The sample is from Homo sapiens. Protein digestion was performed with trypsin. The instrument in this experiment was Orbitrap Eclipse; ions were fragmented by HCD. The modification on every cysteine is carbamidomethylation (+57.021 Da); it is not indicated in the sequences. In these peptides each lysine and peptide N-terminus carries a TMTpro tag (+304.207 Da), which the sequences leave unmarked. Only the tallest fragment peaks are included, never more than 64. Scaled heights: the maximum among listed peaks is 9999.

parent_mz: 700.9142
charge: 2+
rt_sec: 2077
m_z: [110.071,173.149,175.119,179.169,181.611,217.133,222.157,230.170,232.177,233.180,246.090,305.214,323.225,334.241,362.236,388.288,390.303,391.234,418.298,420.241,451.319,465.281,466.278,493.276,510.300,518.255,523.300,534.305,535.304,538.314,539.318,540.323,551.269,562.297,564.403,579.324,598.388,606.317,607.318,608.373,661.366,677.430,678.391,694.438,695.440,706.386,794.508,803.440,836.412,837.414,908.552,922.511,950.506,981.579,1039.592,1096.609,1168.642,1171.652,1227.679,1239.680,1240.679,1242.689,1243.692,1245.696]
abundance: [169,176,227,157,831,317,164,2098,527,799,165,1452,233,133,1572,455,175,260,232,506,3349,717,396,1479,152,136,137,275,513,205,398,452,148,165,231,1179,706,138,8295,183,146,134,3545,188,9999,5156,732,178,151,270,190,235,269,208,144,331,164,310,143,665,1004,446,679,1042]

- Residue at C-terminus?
  It is lysine (K).

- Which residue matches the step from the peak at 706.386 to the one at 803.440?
  The step is 97.054; proline (P) has residue mass 97.053 and matches it.

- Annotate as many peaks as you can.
  451.319 → y1 +K
598.388 → y2 +F
695.440 → y3 +P
794.508 → y4 +V
908.552 → y5 +N
1039.592 → y6 +M
362.236 → b1 +G
493.276 → b2 +M
607.318 → b3 +N
706.386 → b4 +V
803.440 → b5 +P
950.506 → b6 +F
677.430 → y3-H2O
334.241 → a1
465.281 → a2
579.324 → a3
678.391 → a4
922.511 → a6
246.090 → int(MN)
305.214 → tag ion

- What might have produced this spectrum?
  GMNVPFK - almost certain

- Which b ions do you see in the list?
  b1, b2, b3, b4, b5 and b6.

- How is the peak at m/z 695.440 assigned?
  Ion y3 is the peak at m/z 695.440: the last 3 residues (PFK), charge 1+.

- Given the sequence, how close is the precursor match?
  Theoretical m/z = 700.9144, thus error = -0.3 ppm.

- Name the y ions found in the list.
  y1, y2, y3, y4, y5 and y6.